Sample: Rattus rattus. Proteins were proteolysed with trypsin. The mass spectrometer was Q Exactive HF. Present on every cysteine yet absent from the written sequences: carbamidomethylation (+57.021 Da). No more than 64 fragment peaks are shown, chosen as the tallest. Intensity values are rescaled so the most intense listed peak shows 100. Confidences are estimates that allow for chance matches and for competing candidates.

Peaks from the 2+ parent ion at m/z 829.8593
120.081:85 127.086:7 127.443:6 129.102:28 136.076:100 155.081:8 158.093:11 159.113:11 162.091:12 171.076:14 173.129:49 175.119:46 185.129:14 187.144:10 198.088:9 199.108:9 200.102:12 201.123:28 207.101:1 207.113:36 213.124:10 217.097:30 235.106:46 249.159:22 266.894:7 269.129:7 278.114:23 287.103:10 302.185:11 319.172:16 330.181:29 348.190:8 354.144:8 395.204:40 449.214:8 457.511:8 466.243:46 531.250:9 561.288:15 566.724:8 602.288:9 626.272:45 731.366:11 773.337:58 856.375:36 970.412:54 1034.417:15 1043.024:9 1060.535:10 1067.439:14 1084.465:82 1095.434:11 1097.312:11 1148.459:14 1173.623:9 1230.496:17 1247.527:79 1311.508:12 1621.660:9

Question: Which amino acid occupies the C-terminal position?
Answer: The residue is arginine (R).

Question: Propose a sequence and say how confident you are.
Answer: FSIYNNM(ox)FCAGYR (0.99)

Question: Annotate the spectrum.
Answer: Imm-F = 120.081, Imm-Y = 136.076, y1-NH3 = 158.093, internal SI-CO = 173.129, y1 = 175.119, internal SI = 201.123, a2 = 207.113, b2-H2O = 217.097, b2 = 235.106, internal YN = 278.114, b3-H2O = 330.181, b3 = 348.190, y3 = 395.204, y4-NH3 = 449.214, y4 = 466.243, y5 = 626.272, y6 = 773.337, y7-CH4SO = 856.375, y8-CH4SO = 970.412, y8 = 1034.417, y9-CH4SO = 1084.465, y9 = 1148.459, y10-CH4SO = 1247.527, y10 = 1311.508

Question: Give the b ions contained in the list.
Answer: b2 and b3.